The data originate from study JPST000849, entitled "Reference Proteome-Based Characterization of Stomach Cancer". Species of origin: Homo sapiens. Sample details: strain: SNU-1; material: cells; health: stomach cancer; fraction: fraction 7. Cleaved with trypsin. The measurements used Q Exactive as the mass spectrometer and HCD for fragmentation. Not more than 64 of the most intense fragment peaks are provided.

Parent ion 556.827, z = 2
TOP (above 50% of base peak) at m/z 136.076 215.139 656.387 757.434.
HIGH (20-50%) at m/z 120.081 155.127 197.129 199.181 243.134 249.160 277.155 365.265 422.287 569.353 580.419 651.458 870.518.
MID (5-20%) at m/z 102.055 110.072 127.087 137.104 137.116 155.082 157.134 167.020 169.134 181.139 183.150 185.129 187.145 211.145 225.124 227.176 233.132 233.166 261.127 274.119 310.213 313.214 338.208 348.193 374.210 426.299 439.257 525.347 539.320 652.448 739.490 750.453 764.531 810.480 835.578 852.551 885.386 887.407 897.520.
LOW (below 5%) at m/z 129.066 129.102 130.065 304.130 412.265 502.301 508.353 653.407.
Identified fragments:
mz,ion
102.06,a1
120.08,immonium F
127.09,internal GP-CO
137.12,y1-H2O
155.08,internal GP
155.13,y1
183.15,internal PL-CO
199.18,internal LL-CO
211.15,internal PL
215.14,a2
225.12,b2-H2O
227.18,internal LL
243.13,b2
338.21,b3-H2O
365.27,y3
422.29,y4
439.26,b4-H2O
569.35,y5
656.39,y6
757.43,y7
870.52,y8
Best hit: ELLTSFGPLK[Label:13C(6)15N(2)] - 0.99
Theoretical neutral mass: 1111.6369 Da; Matched intensity: 53%; Backbone bonds with an ion: 7 of 9; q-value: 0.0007; From protein: Splicing factor U2AF 65 kDa subunit (U2AF2, P26368); Residues: 277-286; Precursor neutral mass: 1111.639 Da